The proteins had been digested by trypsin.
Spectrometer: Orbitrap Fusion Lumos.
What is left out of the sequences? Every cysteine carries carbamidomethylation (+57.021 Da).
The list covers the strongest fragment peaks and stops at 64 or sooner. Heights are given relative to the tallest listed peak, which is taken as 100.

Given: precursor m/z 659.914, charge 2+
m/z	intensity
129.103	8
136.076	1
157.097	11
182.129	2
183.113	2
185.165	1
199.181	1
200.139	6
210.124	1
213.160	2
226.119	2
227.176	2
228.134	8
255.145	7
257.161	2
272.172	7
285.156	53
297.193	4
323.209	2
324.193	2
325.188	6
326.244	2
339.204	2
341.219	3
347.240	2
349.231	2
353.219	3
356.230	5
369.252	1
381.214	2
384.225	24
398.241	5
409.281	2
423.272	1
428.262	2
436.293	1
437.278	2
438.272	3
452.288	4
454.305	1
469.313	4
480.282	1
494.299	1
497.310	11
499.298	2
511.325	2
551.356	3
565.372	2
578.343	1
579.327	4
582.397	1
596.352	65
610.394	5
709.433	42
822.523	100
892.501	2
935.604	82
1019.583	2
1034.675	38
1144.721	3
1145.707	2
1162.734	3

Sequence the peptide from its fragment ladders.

The uncharged mass of the precursor at m/z 659.914 (2+) is 1317.813 Da.

y ladder, read from the C-terminal end, beginning with water plus a proton (19.018):
y2 272.172: +253.154 = a mass that would fit P + R
y(n) 428.262: +156.090 = a mass that would fit R, or G + V
y(n) 499.298: +71.036 = A
y(n) 596.352: +97.054 = P
y(n) 709.433: +113.081 = L/I
y(n) 822.523: +113.090 = L/I
y(n) 935.604: +113.081 = L/I
y(n) 1034.675: +99.071 = V
y(n) 1162.734: +128.059 = Q
Final y -> MH+: 156.09 = a mass that would fit R, or G + V

b series from the N-terminal end, starting value H+ (1.007):
b(n) 157.097: +156.090 = a mass that would fit R, or G + V
b(n) 285.156: +128.059 = Q
b(n) 384.225: +99.069 = V
b(n) 497.310: +113.085 = L/I
b(n) 610.394: +113.084 = L/I
b(n) 1144.721: +534.327 = an unread stretch
From the final b ion to the full peptide (MH+, water subtracted): 156.09 = R

b 1144.721 plus y 272.172 differs from the neutral mass plus two protons by 97.07 = P

These steps get as far as [gap 156.090]QVLLLPA[gap 156.090]PR, leaving the gaps open. L stands for leucine or isoleucine, which have the same mass.

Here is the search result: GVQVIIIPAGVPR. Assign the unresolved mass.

156.090 Da is GV, whose residues add up to 156.090.
156.090 Da is GV, whose residues add up to 156.090.
Total: 1317.813 Da calculated, 1317.813 Da from the precursor.

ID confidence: 0.99
Ions assigned:
272.172,y2+
428.262,y4+
499.298,y5+
596.352,y6+
709.433,y7+
822.523,y8+
935.604,y9+
1034.675,y10+
1162.734,y11+
157.097,b2+
285.156,b3+
384.225,b4+
497.310,b5+
610.394,b6+
1144.721,b12+
255.145,y2-NH3+
579.327,y6-NH3+
1145.707,y11-NH3+
480.282,b5-NH3+
129.103,a2+
257.161,a3+
356.230,a4+
469.313,a5+
582.397,a6+
185.165,internal VI-CO
199.181,internal II-CO
200.139,internal VQ-CO
213.160,internal VI
226.119,internal PAG
227.176,internal II
228.134,internal VQ
325.188,internal PAGV
326.244,internal VII
339.204,internal IPAG
341.219,internal QVI
454.305,internal QVII